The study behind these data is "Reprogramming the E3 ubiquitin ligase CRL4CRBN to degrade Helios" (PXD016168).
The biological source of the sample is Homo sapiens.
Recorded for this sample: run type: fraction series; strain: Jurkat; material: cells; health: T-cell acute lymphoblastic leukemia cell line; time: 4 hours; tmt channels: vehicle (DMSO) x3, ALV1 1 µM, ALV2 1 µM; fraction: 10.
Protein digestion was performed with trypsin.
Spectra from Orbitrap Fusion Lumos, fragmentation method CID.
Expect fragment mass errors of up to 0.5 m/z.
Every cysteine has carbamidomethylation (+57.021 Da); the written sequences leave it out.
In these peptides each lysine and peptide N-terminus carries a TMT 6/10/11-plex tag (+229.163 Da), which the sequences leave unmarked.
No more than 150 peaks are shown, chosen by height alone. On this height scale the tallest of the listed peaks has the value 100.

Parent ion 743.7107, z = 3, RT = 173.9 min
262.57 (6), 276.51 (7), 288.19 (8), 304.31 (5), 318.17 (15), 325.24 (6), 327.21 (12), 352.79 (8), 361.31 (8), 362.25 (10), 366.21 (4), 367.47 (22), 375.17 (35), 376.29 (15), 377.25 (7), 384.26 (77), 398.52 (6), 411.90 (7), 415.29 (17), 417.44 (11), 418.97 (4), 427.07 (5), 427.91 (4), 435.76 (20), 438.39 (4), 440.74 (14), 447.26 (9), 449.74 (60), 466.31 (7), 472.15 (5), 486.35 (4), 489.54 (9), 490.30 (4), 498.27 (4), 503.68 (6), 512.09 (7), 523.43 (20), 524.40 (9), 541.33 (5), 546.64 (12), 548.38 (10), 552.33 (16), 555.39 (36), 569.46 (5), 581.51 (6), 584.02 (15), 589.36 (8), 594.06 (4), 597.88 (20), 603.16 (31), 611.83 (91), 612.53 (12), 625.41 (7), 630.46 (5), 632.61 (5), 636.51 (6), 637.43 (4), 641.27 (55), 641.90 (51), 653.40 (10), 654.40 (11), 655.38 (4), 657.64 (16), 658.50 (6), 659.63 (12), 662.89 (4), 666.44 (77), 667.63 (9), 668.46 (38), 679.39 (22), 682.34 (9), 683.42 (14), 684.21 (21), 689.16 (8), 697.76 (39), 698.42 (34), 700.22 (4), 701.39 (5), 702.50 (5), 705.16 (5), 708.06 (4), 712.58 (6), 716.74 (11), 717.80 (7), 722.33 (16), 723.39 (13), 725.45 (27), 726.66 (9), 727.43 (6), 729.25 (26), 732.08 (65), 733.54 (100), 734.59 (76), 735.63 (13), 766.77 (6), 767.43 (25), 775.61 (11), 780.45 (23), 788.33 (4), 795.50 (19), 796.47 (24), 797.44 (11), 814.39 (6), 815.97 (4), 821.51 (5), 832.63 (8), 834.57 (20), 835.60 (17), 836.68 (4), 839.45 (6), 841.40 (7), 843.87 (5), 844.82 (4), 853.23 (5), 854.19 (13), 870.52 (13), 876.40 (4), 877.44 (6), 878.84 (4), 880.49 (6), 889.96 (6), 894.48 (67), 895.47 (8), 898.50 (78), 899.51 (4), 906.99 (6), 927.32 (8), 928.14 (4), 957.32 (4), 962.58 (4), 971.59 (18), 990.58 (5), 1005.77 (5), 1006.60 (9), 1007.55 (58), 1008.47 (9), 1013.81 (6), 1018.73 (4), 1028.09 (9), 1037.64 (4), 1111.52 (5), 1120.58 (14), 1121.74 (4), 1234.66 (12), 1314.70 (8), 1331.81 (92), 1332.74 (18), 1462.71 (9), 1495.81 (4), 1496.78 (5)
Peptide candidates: {"GAGHTNMPNLLNTMMELR": "near certain, 99%"}
Calculated mass: 2228.1067 Da
Bonds covered: 15 of 17
Precursor neutral mass: 2228.110 Da
Order not shown by the fragments: G1-G3
Fragment assignments: 288.19: y2+, 417.44: y3+, 548.38: y4+, 679.39: y5+, 780.45: y6+, 894.48: y7+, 1007.55: y8+, 1120.58: y9+, 1234.66: y10+, 1331.81: y11+, 666.44: y11++, 1462.71: y12+, 732.08: y12++, 839.45: y14++, 415.29: b3+, 552.33: b4+, 653.40: b5+, 327.21: b5++, 767.43: b6+, 384.26: b6++, 898.50: b7+, 449.74: b7++, 555.39: b9++, 611.83: b10++, 668.46: b11++, 725.45: b12++, 906.99: b15++, 971.59: b16++, 1028.09: b17++, 877.44: y7-NH3+, 1314.70: y11-NH3+, 880.49: b7-H2O+, 659.63: b11-H2O++, 870.52: a7+, 895.47: y7+ isotope, 899.51: b7+ isotope, 1008.47: y8+ isotope, 1121.74: y9+ isotope, 1332.74: y11+ isotope